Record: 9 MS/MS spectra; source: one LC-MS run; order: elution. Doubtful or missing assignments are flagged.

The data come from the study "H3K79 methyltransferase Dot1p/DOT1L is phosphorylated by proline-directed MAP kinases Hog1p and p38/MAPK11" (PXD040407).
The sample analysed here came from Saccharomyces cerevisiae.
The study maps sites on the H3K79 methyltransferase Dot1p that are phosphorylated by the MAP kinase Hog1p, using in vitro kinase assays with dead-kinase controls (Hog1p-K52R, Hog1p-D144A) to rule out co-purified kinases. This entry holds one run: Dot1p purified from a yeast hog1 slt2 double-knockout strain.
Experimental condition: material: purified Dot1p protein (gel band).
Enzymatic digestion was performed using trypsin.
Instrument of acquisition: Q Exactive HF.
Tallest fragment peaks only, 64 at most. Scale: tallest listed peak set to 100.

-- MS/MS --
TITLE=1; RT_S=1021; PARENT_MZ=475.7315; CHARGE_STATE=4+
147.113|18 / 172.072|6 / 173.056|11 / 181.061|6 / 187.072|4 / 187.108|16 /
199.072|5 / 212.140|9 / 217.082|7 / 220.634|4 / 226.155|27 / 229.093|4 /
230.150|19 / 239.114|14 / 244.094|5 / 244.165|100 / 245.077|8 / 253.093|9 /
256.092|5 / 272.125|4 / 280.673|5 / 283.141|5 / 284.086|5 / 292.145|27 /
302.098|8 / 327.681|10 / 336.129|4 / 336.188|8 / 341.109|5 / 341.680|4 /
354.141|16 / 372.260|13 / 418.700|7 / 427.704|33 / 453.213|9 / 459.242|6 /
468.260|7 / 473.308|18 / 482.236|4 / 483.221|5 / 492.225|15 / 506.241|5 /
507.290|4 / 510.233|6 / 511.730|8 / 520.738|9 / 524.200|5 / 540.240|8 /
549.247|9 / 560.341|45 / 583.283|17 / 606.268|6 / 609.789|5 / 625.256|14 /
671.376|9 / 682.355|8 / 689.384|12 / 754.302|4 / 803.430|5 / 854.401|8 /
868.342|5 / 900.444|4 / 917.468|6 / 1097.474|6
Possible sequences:
1. TKTHDVGDEGGNESTKPK, 99%
Mods: none
Error: -0.1 ppm
Bond coverage: 14 of 17
Taxon: Saccharomyces cerevisiae
Residues whose order the peaks leave open: T1-K2, T3-H4, G7-D8
Fragment matches: y1 at 147.113 | y2 at 244.165 | y3 at 372.260 | y4 at 473.308 | y5 at 560.341 | y5^2+ at 280.673 | y6 at 689.384 | y7 at 803.430 | y9 at 917.468 | y9^2+ at 459.242 | y12^2+ at 609.789 | b2 at 230.150 | b4 at 468.260 | b5 at 583.283 | b5^2+ at 292.145 | b6 at 682.355 | b6^2+ at 341.680 | b8 at 854.401 | b8^2+ at 427.704 | b9^2+ at 492.225 | b10^2+ at 520.738 | b11^2+ at 549.247 | b12^2+ at 606.268 | y2-H2O at 226.155 | y6-H2O at 671.376 | y6-H2O^2+ at 336.188 | y9-NH3 at 900.444 | b2-H2O at 212.140 | b5-H2O^2+ at 283.141 | b8-H2O^2+ at 418.700 | b9-H2O^2+ at 483.221 | b10-H2O^2+ at 511.730 | b11-H2O^2+ at 540.240 | int(GN) at 172.072 | int(GD) at 173.056 | int(EG) at 187.072 | int(ES-H2O) at 199.072 | int(ES) at 217.082 | int(GGN) at 229.093 | int(TH) at 239.114 | int(NE) at 244.094 | int(DE) at 245.077 | int(HD) at 253.093 | int(DVG) at 272.125 | int(GDE-H2O) at 284.086 | int(GDE) at 302.098 | int(THD-H2O) at 336.129 | int(THD) at 354.141 | int(THDV) at 453.213 | int(KTHD) at 482.236

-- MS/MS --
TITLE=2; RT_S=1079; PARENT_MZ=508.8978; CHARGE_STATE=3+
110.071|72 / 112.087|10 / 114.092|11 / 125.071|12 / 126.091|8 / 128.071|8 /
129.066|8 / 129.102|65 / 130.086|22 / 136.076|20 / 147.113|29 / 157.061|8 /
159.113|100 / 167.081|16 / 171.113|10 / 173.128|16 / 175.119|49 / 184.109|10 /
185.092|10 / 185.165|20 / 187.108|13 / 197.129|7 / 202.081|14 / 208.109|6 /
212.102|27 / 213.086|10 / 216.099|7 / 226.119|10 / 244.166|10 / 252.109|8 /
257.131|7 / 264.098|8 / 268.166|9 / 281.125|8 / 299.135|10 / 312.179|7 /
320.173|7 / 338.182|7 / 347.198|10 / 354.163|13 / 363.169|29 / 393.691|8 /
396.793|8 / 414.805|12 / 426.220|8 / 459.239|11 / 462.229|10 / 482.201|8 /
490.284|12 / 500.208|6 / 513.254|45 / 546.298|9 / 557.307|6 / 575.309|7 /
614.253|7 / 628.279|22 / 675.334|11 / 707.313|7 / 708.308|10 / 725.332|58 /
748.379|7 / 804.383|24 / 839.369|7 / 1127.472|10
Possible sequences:
1. SVPNSNSNPDSNHR, 99%
Mods: none
Error: +0.2 ppm
Bond coverage: 9 of 13
Taxon: Saccharomyces cerevisiae
Residues whose order the peaks leave open: S1-V2, P3-N4, S5-S7
Fragment matches: y1 at 175.119 | y2 at 312.179 | y3 at 426.220 | y4 at 513.254 | y4^2+ at 257.131 | y5 at 628.279 | y6 at 725.332 | y6^2+ at 363.169 | y7 at 839.369 | y10 at 1127.472 | b2 at 187.108 | y6-H2O at 707.313 | y6-NH3 at 708.308 | y6-H2O^2+ at 354.163 | a2 at 159.113 | int(PN-CO) at 184.109 | int(PD-CO) at 185.092 | int(VP) at 197.129 | int(NS) at 202.081 | int(PN) at 212.102 | int(PD) at 213.086 | int(NH) at 252.109 | int(PNS-H2O) at 281.125 | int(PNS) at 299.135 | int(PNSNS) at 500.208 | int(PNSNSN) at 614.253 | immonium H at 110.071 | immonium R-NH3 at 112.087

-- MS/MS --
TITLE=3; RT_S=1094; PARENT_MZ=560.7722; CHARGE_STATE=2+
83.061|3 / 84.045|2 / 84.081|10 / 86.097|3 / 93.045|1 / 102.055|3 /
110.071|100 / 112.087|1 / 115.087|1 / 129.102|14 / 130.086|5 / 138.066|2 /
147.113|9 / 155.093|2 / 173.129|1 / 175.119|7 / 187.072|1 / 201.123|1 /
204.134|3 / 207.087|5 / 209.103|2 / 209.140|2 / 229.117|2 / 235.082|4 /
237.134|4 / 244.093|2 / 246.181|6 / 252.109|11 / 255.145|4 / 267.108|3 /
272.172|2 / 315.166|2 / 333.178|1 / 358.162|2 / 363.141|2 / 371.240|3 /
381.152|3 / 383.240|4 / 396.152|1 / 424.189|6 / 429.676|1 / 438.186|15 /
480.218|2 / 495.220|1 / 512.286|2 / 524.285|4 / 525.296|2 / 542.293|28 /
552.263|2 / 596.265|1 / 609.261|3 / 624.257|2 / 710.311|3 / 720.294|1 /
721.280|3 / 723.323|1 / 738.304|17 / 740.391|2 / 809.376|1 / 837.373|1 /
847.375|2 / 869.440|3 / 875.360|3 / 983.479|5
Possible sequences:
1. HNEVEEHVK, 99%
Mods: none
Error: -0.9 ppm
Bond coverage: 8 of 8
Taxon: Saccharomyces cerevisiae
Residues whose order the peaks leave open: none
Fragment matches: y1 at 147.113 | y2 at 246.181 | y3 at 383.240 | y4 at 512.286 | y6 at 740.391 | y7 at 869.440 | y8 at 983.479 | b2 at 252.109 | b3 at 381.152 | b4 at 480.218 | b5 at 609.261 | b6 at 738.304 | b7 at 875.360 | b7^2+ at 438.186 | y1-H2O at 129.102 | y1-NH3 at 130.086 | b2-NH3 at 235.082 | b3-H2O at 363.141 | b6-H2O at 720.294 | b6-NH3 at 721.280 | b7-NH3^2+ at 429.676 | a6 at 710.311 | p-NH3^2+ at 552.263 | int(EV-CO) at 201.123 | int(HV-CO) at 209.140 | int(EV) at 229.117 | int(HV) at 237.134 | int(NE) at 244.093 | int(EH) at 267.108 | int(EVE) at 358.162 | int(EEH) at 396.152 | int(VEEH) at 495.220 | immonium E-H2O at 84.045 | immonium K-NH3 at 84.081 | immonium E at 102.055 | immonium H at 110.071

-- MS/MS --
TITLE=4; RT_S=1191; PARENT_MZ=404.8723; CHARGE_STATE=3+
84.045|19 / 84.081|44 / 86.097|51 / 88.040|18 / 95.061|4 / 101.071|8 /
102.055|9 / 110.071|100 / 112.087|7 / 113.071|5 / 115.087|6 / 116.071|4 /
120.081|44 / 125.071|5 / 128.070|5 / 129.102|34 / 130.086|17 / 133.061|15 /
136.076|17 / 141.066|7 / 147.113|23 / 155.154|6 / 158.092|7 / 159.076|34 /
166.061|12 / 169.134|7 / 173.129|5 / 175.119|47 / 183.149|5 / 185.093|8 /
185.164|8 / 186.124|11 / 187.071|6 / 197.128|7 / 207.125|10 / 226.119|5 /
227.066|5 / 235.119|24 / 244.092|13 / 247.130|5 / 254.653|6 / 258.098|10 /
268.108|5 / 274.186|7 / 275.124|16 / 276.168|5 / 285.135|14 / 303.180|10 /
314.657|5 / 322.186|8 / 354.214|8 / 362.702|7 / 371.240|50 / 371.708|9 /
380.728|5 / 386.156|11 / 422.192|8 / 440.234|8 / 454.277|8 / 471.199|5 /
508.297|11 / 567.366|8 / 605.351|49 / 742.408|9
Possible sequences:
1. DAFHHPHPVR, 99%
Mods: none
Error: +0.2 ppm
Bond coverage: 8 of 9
Taxon: Saccharomyces cerevisiae
Residues whose order the peaks leave open: D1-A2
Fragment matches: y1 at 175.119 | y2 at 274.186 | y3 at 371.240 | y3^2+ at 186.124 | y4 at 508.297 | y4^2+ at 254.653 | y5 at 605.351 | y5^2+ at 303.180 | y6 at 742.408 | y6^2+ at 371.708 | y7^2+ at 440.234 | b2 at 187.071 | b4 at 471.199 | y1-NH3 at 158.092 | y3-NH3 at 354.214 | a1 at 88.040 | a2 at 159.076 | int(PV-CO) at 169.134 | int(PV) at 197.128 | int(HP-CO) at 207.125 | int(HP) at 235.119 | int(HH-CO) at 247.130 | int(HH) at 275.124 | int(FH) at 285.135 | int(FHH) at 422.192 | immonium H at 110.071 | immonium R-NH3 at 112.087 | immonium F at 120.081

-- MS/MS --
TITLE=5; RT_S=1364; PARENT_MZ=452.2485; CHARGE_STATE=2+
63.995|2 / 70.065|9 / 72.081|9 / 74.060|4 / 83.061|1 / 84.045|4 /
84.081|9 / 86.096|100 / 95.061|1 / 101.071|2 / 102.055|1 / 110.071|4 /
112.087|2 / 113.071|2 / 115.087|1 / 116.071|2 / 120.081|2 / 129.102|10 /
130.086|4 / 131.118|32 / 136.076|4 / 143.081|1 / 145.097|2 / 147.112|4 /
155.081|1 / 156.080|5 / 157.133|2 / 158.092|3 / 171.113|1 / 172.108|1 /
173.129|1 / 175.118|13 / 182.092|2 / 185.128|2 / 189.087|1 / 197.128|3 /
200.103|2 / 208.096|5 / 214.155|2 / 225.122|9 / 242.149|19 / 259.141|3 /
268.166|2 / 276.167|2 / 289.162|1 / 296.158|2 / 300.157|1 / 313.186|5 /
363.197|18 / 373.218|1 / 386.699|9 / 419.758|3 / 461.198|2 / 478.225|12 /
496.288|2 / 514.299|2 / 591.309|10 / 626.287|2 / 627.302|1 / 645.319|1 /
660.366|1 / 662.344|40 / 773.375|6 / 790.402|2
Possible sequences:
1. LQAIDSTR, 99%
Mods: none
Error: +0.3 ppm
Bond coverage: 7 of 7
Taxon: Saccharomyces cerevisiae
Residues whose order the peaks leave open: none
Fragment matches: y1 at 175.118 | y2 at 276.167 | y3 at 363.197 | y4 at 478.225 | y5 at 591.309 | y5^2+ at 296.158 | y6 at 662.344 | y7 at 790.402 | b2 at 242.149 | b3 at 313.186 | y1-NH3 at 158.092 | y2-NH3 at 259.141 | y4-NH3 at 461.198 | y6-NH3 at 645.319 | y7-NH3 at 773.375 | y7-H2O^2+ at 386.699 | b2-NH3 at 225.122 | a2 at 214.155 | int(AI-CO) at 157.133 | int(QA-CO) at 172.108 | int(AI) at 185.128 | int(ST) at 189.087 | int(QA) at 200.103 | int(AID) at 300.157 | immonium T at 74.060 | immonium Q-NH3 at 84.045 | immonium L/I at 86.096 | immonium Q at 101.071 | immonium R-NH3 at 112.087

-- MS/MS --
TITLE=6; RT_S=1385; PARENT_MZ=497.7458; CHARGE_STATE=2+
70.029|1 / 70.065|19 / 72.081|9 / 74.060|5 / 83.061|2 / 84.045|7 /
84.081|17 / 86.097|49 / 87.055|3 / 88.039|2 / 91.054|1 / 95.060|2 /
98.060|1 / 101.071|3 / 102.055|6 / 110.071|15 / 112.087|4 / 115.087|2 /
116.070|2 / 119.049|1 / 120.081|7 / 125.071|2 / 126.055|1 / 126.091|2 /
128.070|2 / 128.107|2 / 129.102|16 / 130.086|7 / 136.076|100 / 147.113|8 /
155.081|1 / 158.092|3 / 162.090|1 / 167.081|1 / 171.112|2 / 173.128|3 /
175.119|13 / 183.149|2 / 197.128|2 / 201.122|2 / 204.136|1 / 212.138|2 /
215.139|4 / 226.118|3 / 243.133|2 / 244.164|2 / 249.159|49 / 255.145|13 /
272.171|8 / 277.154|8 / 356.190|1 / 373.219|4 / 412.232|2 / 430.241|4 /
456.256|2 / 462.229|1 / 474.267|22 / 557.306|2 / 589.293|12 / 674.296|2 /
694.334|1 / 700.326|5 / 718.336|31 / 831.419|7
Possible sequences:
1. YLEDTTPR, 99%
Mods: none
Error: +0.3 ppm
Bond coverage: 7 of 7
Taxon: Saccharomyces cerevisiae
Residues whose order the peaks leave open: none
Fragment matches: y1 at 175.119 | y2 at 272.171 | y3 at 373.219 | y4 at 474.267 | y5 at 589.293 | y6 at 718.336 | y7 at 831.419 | b2 at 277.154 | y1-NH3 at 158.092 | y2-NH3 at 255.145 | y3-NH3 at 356.190 | y4-H2O at 456.256 | y6-H2O at 700.326 | a2 at 249.159 | int(LE-CO) at 215.139 | int(LE) at 243.133 | immonium P at 70.065 | immonium T at 74.060 | immonium E-H2O at 84.045 | immonium L/I at 86.097 | immonium D at 88.039 | immonium E at 102.055 | immonium R-NH3 at 112.087 | immonium Y at 136.076

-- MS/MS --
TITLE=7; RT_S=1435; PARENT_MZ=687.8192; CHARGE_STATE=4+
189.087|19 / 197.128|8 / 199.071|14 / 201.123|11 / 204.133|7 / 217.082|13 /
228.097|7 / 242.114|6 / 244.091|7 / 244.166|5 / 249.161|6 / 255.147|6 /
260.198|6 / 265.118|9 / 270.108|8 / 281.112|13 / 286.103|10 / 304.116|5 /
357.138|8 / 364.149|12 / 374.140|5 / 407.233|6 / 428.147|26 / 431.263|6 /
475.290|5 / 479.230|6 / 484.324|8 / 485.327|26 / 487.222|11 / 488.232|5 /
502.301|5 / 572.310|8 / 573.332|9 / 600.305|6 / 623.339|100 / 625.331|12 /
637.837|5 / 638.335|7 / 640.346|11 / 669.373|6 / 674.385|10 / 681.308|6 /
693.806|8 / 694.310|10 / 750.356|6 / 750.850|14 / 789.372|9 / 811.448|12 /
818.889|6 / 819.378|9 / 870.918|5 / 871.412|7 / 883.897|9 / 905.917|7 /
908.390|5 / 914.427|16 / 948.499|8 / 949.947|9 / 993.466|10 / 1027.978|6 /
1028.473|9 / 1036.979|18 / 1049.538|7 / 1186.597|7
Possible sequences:
1. STDTASLSSASYNNYHTHHTAANLGK, 99%
Mods: none
Error: -2.1 ppm
Bond coverage: 17 of 25
Taxon: Saccharomyces cerevisiae
Residues whose order the peaks leave open: S1-T2, T4-L7, N13-Y15, N23-L24, G25-K26
Fragment matches: y2 at 204.133 | y4 at 431.263 | y5 at 502.301 | y6 at 573.332 | y7 at 674.385 | y8 at 811.448 | y9 at 948.499 | y10 at 1049.538 | y11 at 1186.597 | y14^2+ at 789.372 | y15^2+ at 870.918 | y16^2+ at 914.427 | y17^2+ at 949.947 | y18^2+ at 993.466 | y19^2+ at 1036.979 | b2 at 189.087 | b3 at 304.116 | y16-NH3^2+ at 905.917 | y19-H2O^2+ at 1027.978 | y19-NH3^2+ at 1028.473 | b3-H2O at 286.103

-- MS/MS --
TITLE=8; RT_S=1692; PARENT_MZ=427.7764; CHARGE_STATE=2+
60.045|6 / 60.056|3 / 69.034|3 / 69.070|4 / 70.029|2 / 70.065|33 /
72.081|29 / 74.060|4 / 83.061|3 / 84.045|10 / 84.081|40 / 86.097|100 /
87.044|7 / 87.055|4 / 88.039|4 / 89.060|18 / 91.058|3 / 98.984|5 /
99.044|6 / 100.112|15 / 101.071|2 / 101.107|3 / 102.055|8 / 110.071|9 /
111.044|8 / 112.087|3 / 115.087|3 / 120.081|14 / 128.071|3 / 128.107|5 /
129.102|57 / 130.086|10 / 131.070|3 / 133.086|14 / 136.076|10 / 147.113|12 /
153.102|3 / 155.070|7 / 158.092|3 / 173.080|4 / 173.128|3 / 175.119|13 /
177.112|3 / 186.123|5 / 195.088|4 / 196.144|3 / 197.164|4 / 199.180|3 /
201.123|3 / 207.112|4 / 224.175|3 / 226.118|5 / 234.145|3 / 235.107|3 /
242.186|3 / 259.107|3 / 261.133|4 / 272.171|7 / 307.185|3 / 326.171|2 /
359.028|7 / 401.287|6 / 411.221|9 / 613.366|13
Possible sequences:
1. KLPDIIR, 45%
2. another sequence or form, 55%
Fragment matches: y1 at 175.119 | y3 at 401.287 | y5 at 613.366 | y5^2+ at 307.185 | b2 at 242.186 | y1-NH3 at 158.092 | b2-H2O at 224.175 | a1 at 101.107 | int(LPD) at 326.171 | immonium P at 70.065 | immonium K-NH3 at 84.081 | immonium L/I at 86.097 | immonium D at 88.039 | immonium R-NH3 at 112.087

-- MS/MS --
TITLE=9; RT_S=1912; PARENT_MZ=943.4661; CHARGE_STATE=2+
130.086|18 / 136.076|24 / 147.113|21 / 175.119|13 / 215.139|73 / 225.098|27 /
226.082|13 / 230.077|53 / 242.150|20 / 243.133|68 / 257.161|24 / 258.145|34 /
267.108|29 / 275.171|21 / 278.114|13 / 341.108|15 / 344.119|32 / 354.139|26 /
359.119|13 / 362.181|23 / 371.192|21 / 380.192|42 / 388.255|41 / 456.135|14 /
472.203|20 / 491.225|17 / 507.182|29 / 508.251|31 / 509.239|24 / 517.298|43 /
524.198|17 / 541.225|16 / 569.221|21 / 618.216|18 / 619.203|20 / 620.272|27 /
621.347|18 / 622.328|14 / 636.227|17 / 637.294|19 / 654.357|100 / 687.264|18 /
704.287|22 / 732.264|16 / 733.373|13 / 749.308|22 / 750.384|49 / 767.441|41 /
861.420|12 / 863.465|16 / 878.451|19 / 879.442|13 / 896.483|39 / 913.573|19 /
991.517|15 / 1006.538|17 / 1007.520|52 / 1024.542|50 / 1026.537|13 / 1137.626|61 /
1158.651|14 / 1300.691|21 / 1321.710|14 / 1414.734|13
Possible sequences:
1. IENDNYIQEIHELQK, 99%
Mods: none
Error: -2.2 ppm
Bond coverage: 12 of 14
Taxon: Saccharomyces cerevisiae
Residues whose order the peaks leave open: I1-E2, N3-D4
Fragment matches: y1 at 147.113 | y2 at 275.171 | y3 at 388.255 | y4 at 517.298 | y5 at 654.357 | y6 at 767.441 | y7 at 896.483 | y8 at 1024.542 | y9 at 1137.626 | y10 at 1300.691 | y11 at 1414.734 | b2 at 243.133 | b4 at 472.203 | b6 at 749.308 | y1-NH3 at 130.086 | y2-H2O at 257.161 | y2-NH3 at 258.145 | y8-H2O at 1006.538 | y8-NH3 at 1007.520 | b5-NH3 at 569.221 | a2 at 215.139 | int(ND) at 230.077 | int(IQ) at 242.150 | int(HE) at 267.108 | int(NY) at 278.114 | int(END-H2O) at 341.108 | int(NDN) at 344.119 | int(END) at 359.119 | int(EIH-H2O) at 362.181 | int(IQE) at 371.192 | int(EIH) at 380.192 | int(NDNY) at 507.182 | int(QEIH) at 508.251 | int(EIHE) at 509.239 | immonium Y at 136.076